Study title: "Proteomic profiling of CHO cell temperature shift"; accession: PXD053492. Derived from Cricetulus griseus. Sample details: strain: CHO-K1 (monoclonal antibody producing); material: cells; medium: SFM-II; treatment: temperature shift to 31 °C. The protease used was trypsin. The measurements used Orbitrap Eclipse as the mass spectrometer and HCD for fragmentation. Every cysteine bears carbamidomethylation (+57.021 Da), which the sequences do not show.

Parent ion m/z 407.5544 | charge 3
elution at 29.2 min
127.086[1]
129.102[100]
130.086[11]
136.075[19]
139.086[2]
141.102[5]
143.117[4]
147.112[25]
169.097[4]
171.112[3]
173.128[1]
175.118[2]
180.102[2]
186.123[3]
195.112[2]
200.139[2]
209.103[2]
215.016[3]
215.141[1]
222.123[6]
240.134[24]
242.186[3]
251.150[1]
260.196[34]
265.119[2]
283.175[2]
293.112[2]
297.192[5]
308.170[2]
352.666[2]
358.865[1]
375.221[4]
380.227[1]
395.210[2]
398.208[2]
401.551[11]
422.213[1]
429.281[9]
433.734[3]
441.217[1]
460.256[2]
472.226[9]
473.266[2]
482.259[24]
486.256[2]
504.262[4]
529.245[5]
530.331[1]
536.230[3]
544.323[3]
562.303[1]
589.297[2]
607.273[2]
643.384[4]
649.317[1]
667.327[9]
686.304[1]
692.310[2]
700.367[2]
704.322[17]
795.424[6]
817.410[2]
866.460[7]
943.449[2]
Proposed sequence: EKPAKYEDIK [99%]
PTMs: none; Molecular formula: C55H89N13O18; Precursor mass error: -2.8 ppm; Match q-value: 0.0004; Measured neutral mass: 1219.641 Da; Order not shown by the fragments: E1-K2
Peak identities:
127.086[1] none
129.102[100] y1-H2O
130.086[11] y1-NH3
136.075[19] imm. Y
139.086[2] none
141.102[5] none
143.117[4] none
147.112[25] y1
169.097[4] b3-H2O^2
171.112[3] none
173.128[1] none
175.118[2] none
180.102[2] none
186.123[3] none
195.112[2] none
200.139[2] int AK
209.103[2] none
215.016[3] none
215.141[1] none
222.123[6] none
240.134[24] b2-H2O
242.186[3] y2-H2O
251.150[1] none
260.196[34] y2
265.119[2] int YE-CO
283.175[2] none
293.112[2] int YE
297.192[5] int KPA
308.170[2] none
352.666[2] none
358.865[1] none
375.221[4] y3
380.227[1] none
395.210[2] none
398.208[2] none
401.551[11] precursor-H2O^3
422.213[1] none
429.281[9] none
433.734[3] y7^2
441.217[1] none
460.256[2] int PAKY
472.226[9] b8-H2O^2
473.266[2] none
482.259[24] y8^2
486.256[2] y4-H2O
504.262[4] y4
529.245[5] none
530.331[1] none
536.230[3] int KYED
544.323[3] none
562.303[1] none
589.297[2] int PAKYE
607.273[2] none
643.384[4] none
649.317[1] y5-H2O
667.327[9] y5
686.304[1] none
692.310[2] none
700.367[2] b6-NH3
704.322[17] int PAKYED
795.424[6] y6
817.410[2] none
866.460[7] y7
943.449[2] b8-H2O